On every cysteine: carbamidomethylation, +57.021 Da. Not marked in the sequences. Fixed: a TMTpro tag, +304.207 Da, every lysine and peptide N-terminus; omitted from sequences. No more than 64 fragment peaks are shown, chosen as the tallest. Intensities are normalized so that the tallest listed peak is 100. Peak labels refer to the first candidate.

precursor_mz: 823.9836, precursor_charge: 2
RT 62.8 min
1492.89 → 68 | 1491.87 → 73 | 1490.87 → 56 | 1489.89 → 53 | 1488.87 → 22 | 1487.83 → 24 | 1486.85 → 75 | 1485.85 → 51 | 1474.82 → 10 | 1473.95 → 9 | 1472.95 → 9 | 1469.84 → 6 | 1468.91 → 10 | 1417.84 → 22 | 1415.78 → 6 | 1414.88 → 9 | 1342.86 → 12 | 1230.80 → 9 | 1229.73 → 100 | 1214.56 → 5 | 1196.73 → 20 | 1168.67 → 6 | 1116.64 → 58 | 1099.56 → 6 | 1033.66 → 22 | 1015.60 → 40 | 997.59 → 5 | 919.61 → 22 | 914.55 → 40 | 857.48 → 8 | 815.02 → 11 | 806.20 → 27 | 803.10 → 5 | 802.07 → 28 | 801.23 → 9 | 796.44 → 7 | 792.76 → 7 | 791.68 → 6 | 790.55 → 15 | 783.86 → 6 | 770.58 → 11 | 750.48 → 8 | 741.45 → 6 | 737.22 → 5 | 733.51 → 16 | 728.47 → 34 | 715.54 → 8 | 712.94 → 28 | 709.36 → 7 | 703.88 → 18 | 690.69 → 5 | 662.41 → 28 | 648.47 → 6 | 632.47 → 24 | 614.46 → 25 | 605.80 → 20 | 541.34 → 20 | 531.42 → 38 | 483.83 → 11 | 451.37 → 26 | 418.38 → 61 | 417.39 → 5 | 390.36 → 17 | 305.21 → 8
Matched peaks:
451.37 → y1
728.47 → y3
857.48 → y4
914.55 → y5
1015.60 → y6
1116.64 → y7
1229.73 → y8
418.38 → b1
531.42 → b2
632.47 → b3
733.51 → b4
790.55 → b5
919.61 → b6
1033.66 → b7
1196.73 → b8
997.59 → y6-H2O
1099.56 → y7-NH3
715.54 → b4-H2O
390.36 → a1
1168.67 → a8
614.46 → y2 or b3-H2O
815.02 → prec-H2O(2+)
791.68 → b5 M+1
1230.80 → y8 M+1
Best match: ILTTGENYK (99%)
Monoisotopic mass: 1645.9536 Da
Share of listed intensity explained: 44%
Bonds covered: 8 of 8
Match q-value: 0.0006
Protein match: Baculoviral IAP repeat-containing protein 2 (BIRC2, Q13490)
Organism: Homo sapiens
Neutral mass: 1645.953 Da

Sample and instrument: The sample under study is from Homo sapiens. Proteome integral solubility alteration (PISA) thermal stability assays were used to find proteins whose thermostability changes with calcium, across human cell lysate, yeast lysate and mouse mitochondria. In these runs, HEK293T lysates treated with EGTA, calcium, magnesium or calcium plus magnesium were heated over a 42-62 °C gradient, and the soluble fractions were TMTpro-multiplexed and fractionated. The sample: strain: HEK293T; material: cell lysate, soluble fraction after heating; treatment: thermal gradient 42-62 °C (PISA); fraction: 2. Digestion protease: trypsin. Acquisition details: instrument Orbitrap Eclipse, fragmentation CID. Fragments were measured at unit resolution, so match them within 0.5 m/z.